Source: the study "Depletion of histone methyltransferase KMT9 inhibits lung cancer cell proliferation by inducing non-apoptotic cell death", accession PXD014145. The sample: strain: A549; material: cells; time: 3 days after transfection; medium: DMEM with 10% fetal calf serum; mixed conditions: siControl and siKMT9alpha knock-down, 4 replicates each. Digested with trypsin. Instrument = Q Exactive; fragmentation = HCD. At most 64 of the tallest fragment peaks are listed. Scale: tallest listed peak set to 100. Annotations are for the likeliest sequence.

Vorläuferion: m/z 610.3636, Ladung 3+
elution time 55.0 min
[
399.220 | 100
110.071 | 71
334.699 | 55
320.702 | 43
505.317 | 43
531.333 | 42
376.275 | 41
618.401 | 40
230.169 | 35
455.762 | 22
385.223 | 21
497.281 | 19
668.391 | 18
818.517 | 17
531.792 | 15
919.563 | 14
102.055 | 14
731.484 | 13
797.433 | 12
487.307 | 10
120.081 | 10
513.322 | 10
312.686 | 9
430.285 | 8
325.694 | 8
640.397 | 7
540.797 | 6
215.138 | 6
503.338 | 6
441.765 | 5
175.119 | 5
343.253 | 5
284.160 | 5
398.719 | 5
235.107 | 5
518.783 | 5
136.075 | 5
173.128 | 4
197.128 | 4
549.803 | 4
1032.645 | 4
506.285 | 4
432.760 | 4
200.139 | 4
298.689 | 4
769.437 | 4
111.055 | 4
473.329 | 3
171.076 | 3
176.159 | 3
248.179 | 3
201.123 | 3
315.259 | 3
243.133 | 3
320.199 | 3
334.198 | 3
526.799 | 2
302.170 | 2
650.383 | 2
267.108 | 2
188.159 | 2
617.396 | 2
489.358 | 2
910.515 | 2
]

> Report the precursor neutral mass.
By the relation M = (m/z − 1.00728) × 3, M is 1828.069 Da.

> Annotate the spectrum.
y1 (376.275), y2 (505.317), y3 (618.401), y4 (731.484), y5 (818.517), y6 (919.563), y7 (1032.645), b1 (343.253), b2 (430.285), b3 (531.333), b4 (668.391), b4++ (334.699), b5 (797.433), b5++ (399.220), b6 (910.515), b6++ (455.762), b7++ (506.285), b8++ (549.803), y2-H2O (487.307), b3-H2O (513.322), b4-H2O (650.383), b4-H2O++ (325.694), b7-H2O++ (497.281), b8-H2O++ (540.797), a1 (315.259), a3 (503.338), a4 (640.397), a5 (769.437), internal-SL-CO (173.128), internal-LT-H2O (197.128), internal-SL (201.123), internal-LT (215.138), internal-EL (243.133), internal-HE (267.108), internal-LTS-H2O (284.160), internal-LTS (302.170), imm(E) (102.055), imm(H) (110.071), tag ion (230.169)

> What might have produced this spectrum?
(tmt)-LSTHELTSLLEK(tmt)
Posterior probability: 99%

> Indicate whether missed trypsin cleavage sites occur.
No site was missed.